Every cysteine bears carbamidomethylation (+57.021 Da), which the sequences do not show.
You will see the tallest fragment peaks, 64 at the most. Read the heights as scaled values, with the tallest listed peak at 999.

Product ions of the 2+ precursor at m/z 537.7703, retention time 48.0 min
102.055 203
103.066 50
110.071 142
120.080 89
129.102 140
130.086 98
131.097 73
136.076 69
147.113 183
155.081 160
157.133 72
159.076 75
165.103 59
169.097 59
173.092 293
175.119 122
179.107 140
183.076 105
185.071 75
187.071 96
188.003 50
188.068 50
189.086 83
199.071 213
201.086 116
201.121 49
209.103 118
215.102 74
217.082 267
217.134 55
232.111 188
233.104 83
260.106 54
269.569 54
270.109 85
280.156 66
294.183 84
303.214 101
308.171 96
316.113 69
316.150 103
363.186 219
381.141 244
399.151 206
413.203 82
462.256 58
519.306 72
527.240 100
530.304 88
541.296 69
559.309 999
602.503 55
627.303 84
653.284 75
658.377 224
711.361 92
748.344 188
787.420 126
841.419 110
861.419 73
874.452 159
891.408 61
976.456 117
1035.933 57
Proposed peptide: EASEVPVSEK
Confidence in the match: 99%
Alternatives: none found
Theoretical neutral mass: 1073.5241 Da
Error: +1.8 ppm
Bond coverage: 7 of 9
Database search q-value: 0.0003
Precursor neutral mass: 1073.526 Da
Order not shown by the fragments: E1-A2, S8-E9
Fragment assignments: [(147.113, "y1"), (363.186, "y3"), (462.256, "y4"), (559.309, "y5"), (280.156, "y5++"), (658.377, "y6"), (787.420, "y7"), (874.452, "y8"), (201.086, "b2"), (129.102, "y1-H2O"), (130.086, "y1-NH3"), (541.296, "y5-H2O"), (183.076, "b2-H2O"), (270.109, "b3-H2O"), (399.151, "b4-H2O"), (102.055, "a1"), (173.092, "a2"), (159.076, "int. AS"), (189.086, "int. SE-CO"), (199.071, "int. SE-H2O"), (217.082, "int. SE"), (316.150, "int. SEV"), (413.203, "int. SEVP")]

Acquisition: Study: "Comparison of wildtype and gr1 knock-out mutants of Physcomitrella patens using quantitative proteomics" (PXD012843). This one is from Physcomitrium patens. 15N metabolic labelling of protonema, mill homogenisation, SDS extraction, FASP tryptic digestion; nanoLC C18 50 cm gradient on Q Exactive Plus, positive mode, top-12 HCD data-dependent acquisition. Cleavage enzyme: trypsin. Precursor fragmentation: HCD.